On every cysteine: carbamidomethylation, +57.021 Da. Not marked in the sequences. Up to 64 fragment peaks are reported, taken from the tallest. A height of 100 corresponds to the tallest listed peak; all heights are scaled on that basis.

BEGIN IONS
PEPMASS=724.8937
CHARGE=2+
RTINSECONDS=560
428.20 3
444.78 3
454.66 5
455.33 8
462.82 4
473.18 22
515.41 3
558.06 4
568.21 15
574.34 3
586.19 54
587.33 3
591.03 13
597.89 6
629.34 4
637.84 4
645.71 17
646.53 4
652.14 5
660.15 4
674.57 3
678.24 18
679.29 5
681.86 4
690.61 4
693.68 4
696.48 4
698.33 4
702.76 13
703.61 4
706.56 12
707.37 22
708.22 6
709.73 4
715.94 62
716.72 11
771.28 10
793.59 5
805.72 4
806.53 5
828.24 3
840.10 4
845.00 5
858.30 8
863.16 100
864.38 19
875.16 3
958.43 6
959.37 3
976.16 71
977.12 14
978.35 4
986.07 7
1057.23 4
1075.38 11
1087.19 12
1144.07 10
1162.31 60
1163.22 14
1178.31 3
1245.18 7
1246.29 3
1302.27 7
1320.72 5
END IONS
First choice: TGKSVIGQSQTGTGK (prob. 0.99)
Mods: none | Monoisotopic mass: 1447.7631 Da | Precursor mass error: +6.7 ppm | Intensity explained: 68% | Bond coverage: 9 of 14 | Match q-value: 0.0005 | Source protein: DEAD-box ATP-dependent RNA helicase CshB (cshB, A0A2T5ILC8) | Residues: 37-51 | Protein's organism: Trichococcus patagoniensis
Fragment matches:
* 462.82 = y5
* 473.18 = b5
* 558.06 = a6
* 568.21 = b6-H2O
* 586.19 = b6
* 587.33 = b6 iso1
* 591.03 = y6
* 645.71 = y13^2
* 660.15 = y7-H2O
* 678.24 = y7
* 679.29 = y7 iso1
* 715.94 = precursor-H2O^2
* 771.28 = b8
* 840.10 = b9-H2O
* 858.30 = b9
* 863.16 = y9
* 976.16 = y10
* 977.12 = y10 iso1
* 1057.23 = y11-H2O
* 1075.38 = y11
* 1087.19 = b11
* 1162.31 = y12
* 1163.22 = y12 iso1

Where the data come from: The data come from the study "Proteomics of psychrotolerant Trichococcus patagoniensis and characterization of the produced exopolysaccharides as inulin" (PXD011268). The sample was prepared from Trichococcus patagoniensis. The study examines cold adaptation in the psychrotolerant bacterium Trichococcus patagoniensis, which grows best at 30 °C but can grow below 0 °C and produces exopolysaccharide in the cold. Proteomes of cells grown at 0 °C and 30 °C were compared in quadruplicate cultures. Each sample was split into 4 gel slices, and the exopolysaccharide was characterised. Experimental condition: strain: DSM 18806T; material: cells; treatment: growth at 0 °C; extract: French press lysate, in-gel tryptic digest; fraction: gel slice c. Proteins were digested with trypsin. Recorded with CID fragmentation (instrument: LTQ Orbitrap). Fragments were measured at unit resolution, so match them within 0.5 m/z.